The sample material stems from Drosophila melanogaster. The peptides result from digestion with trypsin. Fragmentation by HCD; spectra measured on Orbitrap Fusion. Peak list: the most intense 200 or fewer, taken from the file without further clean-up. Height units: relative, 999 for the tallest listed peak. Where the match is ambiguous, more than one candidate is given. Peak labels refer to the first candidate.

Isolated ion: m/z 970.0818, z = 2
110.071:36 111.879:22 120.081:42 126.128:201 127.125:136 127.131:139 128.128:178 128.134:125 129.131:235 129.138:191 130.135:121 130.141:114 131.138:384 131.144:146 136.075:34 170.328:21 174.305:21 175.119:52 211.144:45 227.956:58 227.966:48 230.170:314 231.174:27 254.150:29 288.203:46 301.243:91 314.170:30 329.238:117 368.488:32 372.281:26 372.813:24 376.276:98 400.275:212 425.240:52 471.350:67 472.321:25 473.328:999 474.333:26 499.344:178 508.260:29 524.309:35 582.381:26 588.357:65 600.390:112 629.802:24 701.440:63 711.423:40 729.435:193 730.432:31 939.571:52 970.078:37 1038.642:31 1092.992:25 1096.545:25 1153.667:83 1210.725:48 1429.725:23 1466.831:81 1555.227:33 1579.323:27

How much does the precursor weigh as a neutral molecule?
1938.149 Da [(m/z − 1.00728) × 2].

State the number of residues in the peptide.
Residue count: 14.

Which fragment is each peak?
473.328 (y2); 131.138 (tag reporter); 230.170 (whole tag); 129.131 (tag reporter); 400.275 (b2); 126.128 (tag reporter); 729.435 (b5); 129.138 (tag reporter); 128.128 (tag reporter); 499.344 (b3); 131.144 (tag reporter); 127.131 (tag reporter); 127.125 (tag reporter); 128.134 (tag reporter); 130.135 (tag reporter); 329.238 (b1); 130.141 (tag reporter); 600.390 (b4); 376.276 (y1); 301.243 (a1); 1153.667 (b9); 1466.831 (b12); 471.350 (a3); 588.357 (y3); 701.440 (a5); 939.571 (b7); 425.240 (PLVD internal); 1210.725 (y9); 211.144 (PL internal); 711.423 (b5-H2O); 970.078 (precursor^2+); 524.309 (PLVDV internal); 1038.642 (b8); 730.432 (b5 M+1); 314.170 (VDV internal); 231.174 (whole tag M+1); 582.381 (b4-H2O); 474.333 (y2 M+1); 372.281 (a2)

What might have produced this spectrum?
{"[TMT6plex]-VAVTEPLVDVVDPK[TMT6plex]": "confident"}